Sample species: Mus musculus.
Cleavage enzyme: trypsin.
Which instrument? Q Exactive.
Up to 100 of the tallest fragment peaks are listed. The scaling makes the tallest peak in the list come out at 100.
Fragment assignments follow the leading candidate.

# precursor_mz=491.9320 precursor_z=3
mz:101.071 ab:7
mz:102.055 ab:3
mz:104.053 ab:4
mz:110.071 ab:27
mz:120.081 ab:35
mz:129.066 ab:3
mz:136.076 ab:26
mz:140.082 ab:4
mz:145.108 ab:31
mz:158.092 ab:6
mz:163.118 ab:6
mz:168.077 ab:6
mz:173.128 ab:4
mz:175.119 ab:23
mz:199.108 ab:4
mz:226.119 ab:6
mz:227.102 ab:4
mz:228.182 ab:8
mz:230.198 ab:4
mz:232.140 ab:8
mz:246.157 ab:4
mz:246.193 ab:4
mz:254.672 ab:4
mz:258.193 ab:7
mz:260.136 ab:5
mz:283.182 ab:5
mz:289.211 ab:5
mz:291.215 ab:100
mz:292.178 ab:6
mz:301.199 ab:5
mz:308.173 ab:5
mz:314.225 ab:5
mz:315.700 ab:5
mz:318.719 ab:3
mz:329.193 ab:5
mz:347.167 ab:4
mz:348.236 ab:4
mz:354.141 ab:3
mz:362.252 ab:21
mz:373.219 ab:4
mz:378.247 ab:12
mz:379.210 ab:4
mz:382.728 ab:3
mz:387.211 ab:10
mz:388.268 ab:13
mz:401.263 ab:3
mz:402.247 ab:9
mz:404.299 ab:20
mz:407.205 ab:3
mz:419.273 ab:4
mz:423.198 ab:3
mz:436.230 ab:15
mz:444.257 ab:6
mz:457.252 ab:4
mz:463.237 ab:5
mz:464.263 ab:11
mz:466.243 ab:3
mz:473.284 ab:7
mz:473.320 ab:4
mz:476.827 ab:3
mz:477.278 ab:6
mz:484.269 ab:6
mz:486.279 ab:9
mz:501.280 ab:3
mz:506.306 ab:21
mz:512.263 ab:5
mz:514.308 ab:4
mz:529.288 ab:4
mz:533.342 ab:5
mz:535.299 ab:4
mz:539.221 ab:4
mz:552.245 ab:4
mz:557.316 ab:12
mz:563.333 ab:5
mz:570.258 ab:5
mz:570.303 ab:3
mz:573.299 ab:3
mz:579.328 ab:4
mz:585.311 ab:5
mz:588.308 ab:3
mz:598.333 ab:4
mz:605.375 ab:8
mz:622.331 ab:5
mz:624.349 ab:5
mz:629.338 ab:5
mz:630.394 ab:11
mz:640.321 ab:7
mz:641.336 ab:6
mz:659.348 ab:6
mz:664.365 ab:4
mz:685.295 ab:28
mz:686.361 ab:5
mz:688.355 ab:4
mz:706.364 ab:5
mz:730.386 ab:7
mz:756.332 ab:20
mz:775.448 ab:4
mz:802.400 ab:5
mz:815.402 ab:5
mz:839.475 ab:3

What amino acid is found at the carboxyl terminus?
Lysine, K.

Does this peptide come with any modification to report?
Yes. On the peptide: an iTRAQ 4-plex tag on the N-terminus and an iTRAQ 4-plex tag on K10.

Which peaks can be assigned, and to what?
m/z 291.215: y1 +K(itraq4)
m/z 419.273: y2 +Q
m/z 506.306: y3 +S
m/z 605.375: y4 +V
m/z 292.178: b1 +(itraq4)-F
m/z 685.295: b4 +YDD
m/z 756.332: b5 +A
m/z 401.263: y2-H2O
m/z 402.247: y2-NH3
m/z 101.071: imm Q
m/z 120.081: imm F
m/z 136.076: imm Y
m/z 145.108: tag ion

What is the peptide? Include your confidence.
1. (itraq4)-FYDDAIVSQK(itraq4), 99%

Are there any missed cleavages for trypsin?
No, none.

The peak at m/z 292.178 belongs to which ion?
The signal at m/z 292.178 is annotated b1: the first residue (F), charge 1+.

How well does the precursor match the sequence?
Taking 491.9324 as the calculated m/z, the error equals -0.9 ppm.